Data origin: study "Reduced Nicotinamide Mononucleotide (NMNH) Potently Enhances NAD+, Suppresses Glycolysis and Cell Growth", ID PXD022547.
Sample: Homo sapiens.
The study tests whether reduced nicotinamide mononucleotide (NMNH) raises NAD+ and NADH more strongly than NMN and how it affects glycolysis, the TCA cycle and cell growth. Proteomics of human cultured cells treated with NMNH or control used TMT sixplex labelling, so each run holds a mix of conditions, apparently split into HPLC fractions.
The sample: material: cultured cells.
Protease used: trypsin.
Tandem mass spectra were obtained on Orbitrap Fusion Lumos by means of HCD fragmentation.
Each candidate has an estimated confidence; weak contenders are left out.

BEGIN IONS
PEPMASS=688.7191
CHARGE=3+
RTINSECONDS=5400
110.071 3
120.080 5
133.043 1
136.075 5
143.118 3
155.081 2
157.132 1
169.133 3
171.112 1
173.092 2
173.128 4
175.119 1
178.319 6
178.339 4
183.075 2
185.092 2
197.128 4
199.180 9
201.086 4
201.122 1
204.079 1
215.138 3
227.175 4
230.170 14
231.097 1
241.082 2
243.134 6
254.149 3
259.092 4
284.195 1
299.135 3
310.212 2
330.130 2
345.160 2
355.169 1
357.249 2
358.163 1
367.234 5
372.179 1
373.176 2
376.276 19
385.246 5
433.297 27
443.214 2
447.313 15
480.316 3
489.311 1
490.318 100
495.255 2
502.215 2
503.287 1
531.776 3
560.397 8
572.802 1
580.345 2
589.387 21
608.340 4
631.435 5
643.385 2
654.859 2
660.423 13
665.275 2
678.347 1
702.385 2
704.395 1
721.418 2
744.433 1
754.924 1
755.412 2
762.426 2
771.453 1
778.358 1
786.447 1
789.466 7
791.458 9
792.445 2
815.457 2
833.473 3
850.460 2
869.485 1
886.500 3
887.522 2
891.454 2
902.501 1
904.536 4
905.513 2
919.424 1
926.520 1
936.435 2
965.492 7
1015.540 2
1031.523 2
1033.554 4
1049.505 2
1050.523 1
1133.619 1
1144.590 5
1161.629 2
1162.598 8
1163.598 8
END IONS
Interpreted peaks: 490.318 (y3+); 433.297 (y2+); 589.387 (y4+); 376.276 (y1+); 230.170 (intact tag); 660.423 (y5+); 199.180 (a2+); 1163.598 (b11+ isotope); 1162.598 (b11+); 789.466 (y6+); 243.134 (internal EI); 367.234 (b4-H2O+); 1144.590 (b11-H2O+); 385.246 (b4+); 136.075 (immonium Y); 201.086 (internal AE); 1033.554 (b10+); 227.175 (b2+); 259.092 (internal EE); 197.128 (internal TI-H2O); 833.473 (b8+); 215.138 (internal TI); 143.118 (internal LG-CO); 886.500 (b9-H2O+); 480.316 (b5-H2O+); 815.457 (b8-H2O+); 173.092 (internal TA); 1015.540 (b10-H2O+); 330.130 (internal AEE); 357.249 (a4+); 702.385 (y12++); 643.385 (b6-H2O+); 155.081 (internal TA-H2O); 443.214 (internal AEEI); 183.075 (internal AE-H2O); 241.082 (internal EE-H2O); 372.179 (internal EEI); 744.433 (b7-H2O+); 771.453 (y6-H2O+); 284.195 (b3+); 171.112 (internal LG); 231.097 (internal EE-CO)
Peptide: LLGTIYTAAEEIEAVGGK(tmt), 99%
PTMs: a TMT 6/10/11-plex tag on K18
Molecular formula: C90[13C]4H155N20[15N]O30
Theoretical neutral mass: 2063.1353 Da
Error: +0.1 ppm
Cleavages seen: 13 of 17
Precursor neutral mass: 2063.135 Da